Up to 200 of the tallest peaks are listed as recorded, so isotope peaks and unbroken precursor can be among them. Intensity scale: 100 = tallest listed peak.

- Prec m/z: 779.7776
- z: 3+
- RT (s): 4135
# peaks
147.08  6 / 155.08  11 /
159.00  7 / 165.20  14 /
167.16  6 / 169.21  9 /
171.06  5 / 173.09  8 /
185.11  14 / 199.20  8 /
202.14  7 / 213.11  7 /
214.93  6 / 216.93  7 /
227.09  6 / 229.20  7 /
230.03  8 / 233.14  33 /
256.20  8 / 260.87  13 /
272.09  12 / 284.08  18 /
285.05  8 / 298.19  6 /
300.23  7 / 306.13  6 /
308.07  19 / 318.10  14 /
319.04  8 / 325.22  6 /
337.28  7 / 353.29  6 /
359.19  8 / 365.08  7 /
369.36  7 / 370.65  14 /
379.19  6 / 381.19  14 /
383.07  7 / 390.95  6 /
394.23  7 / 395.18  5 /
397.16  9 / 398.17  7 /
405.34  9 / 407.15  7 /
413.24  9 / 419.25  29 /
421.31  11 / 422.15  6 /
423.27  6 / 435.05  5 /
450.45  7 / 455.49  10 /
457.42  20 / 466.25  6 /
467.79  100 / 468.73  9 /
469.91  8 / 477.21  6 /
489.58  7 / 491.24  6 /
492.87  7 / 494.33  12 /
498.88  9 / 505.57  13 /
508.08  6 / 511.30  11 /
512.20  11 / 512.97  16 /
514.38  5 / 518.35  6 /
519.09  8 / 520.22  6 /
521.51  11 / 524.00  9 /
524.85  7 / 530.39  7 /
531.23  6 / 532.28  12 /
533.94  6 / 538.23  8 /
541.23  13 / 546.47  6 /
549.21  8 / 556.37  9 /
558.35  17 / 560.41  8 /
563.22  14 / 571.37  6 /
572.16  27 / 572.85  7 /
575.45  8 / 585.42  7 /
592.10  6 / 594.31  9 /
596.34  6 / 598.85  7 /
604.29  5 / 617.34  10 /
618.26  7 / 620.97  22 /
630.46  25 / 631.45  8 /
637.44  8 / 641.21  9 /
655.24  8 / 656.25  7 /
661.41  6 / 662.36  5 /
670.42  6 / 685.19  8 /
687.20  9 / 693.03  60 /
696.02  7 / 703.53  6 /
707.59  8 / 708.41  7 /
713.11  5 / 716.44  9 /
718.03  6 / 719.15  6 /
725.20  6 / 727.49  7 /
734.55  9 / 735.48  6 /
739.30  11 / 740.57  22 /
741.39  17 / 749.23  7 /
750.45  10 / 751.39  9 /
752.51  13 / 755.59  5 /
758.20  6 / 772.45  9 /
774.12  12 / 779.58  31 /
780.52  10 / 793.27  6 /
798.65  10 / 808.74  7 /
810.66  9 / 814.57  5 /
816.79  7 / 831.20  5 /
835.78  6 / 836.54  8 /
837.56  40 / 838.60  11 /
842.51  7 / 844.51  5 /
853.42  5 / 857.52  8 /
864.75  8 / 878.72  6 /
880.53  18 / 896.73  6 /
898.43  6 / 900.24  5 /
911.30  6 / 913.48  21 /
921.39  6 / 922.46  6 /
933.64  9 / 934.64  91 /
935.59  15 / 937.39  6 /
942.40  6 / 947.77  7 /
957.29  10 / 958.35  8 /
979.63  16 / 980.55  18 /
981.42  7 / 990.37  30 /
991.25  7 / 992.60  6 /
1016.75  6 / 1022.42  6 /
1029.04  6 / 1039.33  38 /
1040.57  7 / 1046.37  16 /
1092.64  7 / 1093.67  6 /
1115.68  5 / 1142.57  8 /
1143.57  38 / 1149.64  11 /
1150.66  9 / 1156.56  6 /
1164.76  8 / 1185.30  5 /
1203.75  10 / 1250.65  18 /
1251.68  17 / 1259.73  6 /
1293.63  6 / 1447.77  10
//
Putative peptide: LFPPWIK[+8.0142]PADTEPPPLLVYK[+8.0142], probability 99%
Elemental formula: C104[13C]12H173N19[15N]4O27
Monoisotopic mass: 2336.3155 Da
Precursor error: -1.9 ppm
Explained intensity: 23%
Backbone bonds with an ion: 11 of 19
Protein: Pre-mRNA-processing-splicing factor 8 (PRPF8, Q6P2Q9)
Organism: Homo sapiens
Order not shown by the fragments: L1-F2, W5-K7, A9-D10, T11-E12, P15-L16, L17-V18
Ions assigned: y1 = 155.08, y2 = 318.10, y4 = 530.39, y6 = 740.57, y7 = 837.56, y8 = 934.64, y8 2+ = 467.79, y10 = 1164.76, y13 = 1447.77, y18 2+ = 1039.33, y18 3+ = 693.03, b4 = 455.49, b8 2+ = 494.33, a2 = 233.14, parent-H2O 3+ = 774.12, y7 13C = 838.60, y8 13C = 935.59

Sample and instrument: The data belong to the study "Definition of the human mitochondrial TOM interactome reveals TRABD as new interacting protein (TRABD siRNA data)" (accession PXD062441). Origin (species): Homo sapiens. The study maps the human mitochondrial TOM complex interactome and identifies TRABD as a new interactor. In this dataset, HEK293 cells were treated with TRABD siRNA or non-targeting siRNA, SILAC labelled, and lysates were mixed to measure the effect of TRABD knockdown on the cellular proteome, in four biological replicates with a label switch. Experimental condition: strain: HEK293 Flp-In T-REx; material: whole cell lysate; medium: SILAC DMEM high glucose with 10% dialyzed FBS; time: 72 h after siRNA transfection; silac mix: TRABD siRNA versus non-targeting siRNA. The protein sample was treated with trypsin for digestion. Peptides were fragmented with HCD and the spectra were recorded on Orbitrap Ascend. Fragment m/z values are accurate only to about 0.5.